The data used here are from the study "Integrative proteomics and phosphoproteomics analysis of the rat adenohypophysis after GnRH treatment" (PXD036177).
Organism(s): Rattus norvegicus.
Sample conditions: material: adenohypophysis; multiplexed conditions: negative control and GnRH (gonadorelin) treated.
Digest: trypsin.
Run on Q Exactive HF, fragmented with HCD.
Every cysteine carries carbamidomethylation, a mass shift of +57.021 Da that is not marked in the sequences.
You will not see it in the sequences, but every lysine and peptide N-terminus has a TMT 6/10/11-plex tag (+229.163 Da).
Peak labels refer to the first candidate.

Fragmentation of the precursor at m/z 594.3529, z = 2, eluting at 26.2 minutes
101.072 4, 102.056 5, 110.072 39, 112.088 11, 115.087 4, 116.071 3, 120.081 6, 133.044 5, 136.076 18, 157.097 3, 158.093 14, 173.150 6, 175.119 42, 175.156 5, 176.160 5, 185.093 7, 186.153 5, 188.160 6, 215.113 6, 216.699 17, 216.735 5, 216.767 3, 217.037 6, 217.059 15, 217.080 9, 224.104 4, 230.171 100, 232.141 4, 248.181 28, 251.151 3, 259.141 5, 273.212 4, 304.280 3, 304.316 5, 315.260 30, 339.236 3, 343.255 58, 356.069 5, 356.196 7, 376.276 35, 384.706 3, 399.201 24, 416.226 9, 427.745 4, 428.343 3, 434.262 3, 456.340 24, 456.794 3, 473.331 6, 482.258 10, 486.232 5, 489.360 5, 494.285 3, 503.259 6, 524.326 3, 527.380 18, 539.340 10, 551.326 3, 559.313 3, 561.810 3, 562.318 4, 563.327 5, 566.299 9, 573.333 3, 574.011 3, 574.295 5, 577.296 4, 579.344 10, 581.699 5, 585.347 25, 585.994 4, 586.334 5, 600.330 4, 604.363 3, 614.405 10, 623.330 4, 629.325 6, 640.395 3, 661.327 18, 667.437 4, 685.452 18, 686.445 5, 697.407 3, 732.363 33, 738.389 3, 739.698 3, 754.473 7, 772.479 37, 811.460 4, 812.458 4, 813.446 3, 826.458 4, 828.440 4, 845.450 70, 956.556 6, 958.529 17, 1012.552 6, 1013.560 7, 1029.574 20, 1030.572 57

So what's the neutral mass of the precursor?
1186.691 Da. Working: subtract the proton mass 1.00728 from the m/z, then multiply by 2.

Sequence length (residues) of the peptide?
Peptide length = 10 residues.

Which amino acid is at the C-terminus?
Arginine, R.

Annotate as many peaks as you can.
175.119: y(1) | 232.141: y(2) | 416.226: y(4) | 503.259: y(5) | 574.295: y(6) | 661.327: y(7) | 732.363: y(8) | 845.450: y(9) | 343.255: b(1) | 456.340: b(2) | 527.380: b(3) | 614.405: b(4) | 685.452: b(5) | 772.479: b(6) | 956.556: b(8) | 158.093: y(1)-NH3 | 215.113: y(2)-NH3 | 399.201: y(4)-NH3 | 486.232: y(5)-NH3 | 667.437: b(5)-H2O | 754.473: b(6)-H2O | 315.260: a(1) | 428.343: a(2) | 585.347: p-H2O^2 | 157.097: int. SP-CO | 185.093: int. SP | 112.088: imm(R-NH3) | 230.171: tag ion

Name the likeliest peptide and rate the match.
ILASASPSGR
Reliability: 99%